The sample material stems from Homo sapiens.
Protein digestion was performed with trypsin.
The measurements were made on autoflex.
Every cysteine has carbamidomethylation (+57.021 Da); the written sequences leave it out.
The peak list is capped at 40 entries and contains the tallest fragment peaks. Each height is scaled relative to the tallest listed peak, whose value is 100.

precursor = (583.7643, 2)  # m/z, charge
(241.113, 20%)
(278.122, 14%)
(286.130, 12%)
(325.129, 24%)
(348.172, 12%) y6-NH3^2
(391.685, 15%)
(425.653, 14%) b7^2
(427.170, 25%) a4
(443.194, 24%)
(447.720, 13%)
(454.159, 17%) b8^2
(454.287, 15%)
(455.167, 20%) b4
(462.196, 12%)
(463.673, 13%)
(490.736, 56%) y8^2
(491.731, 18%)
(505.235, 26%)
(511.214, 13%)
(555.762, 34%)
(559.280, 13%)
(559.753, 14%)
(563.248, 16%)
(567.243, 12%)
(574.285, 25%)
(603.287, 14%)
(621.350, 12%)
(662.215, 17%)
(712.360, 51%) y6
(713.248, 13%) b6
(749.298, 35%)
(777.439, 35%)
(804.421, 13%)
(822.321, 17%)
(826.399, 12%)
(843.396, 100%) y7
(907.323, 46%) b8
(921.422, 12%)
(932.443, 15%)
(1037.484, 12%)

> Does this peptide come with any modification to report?
No reportable modification.

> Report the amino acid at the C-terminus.
It is lysine (K).

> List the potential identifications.
  GEHMEEHGIK	99%